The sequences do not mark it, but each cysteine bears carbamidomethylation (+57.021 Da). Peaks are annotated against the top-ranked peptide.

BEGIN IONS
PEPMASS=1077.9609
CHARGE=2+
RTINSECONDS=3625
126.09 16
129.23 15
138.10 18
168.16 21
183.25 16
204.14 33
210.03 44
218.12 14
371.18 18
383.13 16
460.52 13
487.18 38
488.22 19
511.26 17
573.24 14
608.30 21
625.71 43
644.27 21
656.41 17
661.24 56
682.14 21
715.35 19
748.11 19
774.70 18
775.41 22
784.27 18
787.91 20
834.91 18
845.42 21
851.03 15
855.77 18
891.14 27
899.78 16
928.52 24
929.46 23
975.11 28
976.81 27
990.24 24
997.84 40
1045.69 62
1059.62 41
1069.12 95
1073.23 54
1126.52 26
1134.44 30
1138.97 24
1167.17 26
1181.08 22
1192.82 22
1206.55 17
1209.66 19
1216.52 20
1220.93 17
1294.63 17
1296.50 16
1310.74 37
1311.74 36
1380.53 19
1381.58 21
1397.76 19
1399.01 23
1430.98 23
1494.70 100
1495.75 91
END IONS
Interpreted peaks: y2 +AK at 218.12 | y8 at 928.52 | y10 +VV at 1126.52 | y12 +PS at 1310.74 | y13 +S at 1397.76 | y14 +P at 1494.70 | y14(2+) at 748.11 | b7 at 661.24 | b9 +PS at 845.42 | b6-NH3 at 573.24 | b7-NH3 at 644.27 | a3 at 204.14 | p-H2O(2+) at 1069.12 | y12+i at 1311.74 | y14+i at 1495.75
Call: SSGDENAPSPSVVMDSDFDAK [90%]
Modifications: none | Molecular formula: C88H135N23O38S | Theoretical neutral mass: 2153.9059 Da | Explained intensity: 34% | Bonds covered: 6 of 20 | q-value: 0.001 | Specificity: one end was not made by the enzyme | Order taken from the database: S1-A7, P10-S11, M14-D19, A20-K21

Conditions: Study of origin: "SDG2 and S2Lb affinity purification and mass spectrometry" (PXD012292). The sample comes from Arabidopsis thaliana. Sample conditions: material: seedlings; time: 10 days old. Proteins were cut into peptides with trypsin. What were the spectra measured on? Orbitrap Fusion. Expect fragment mass errors of up to 0.5 m/z.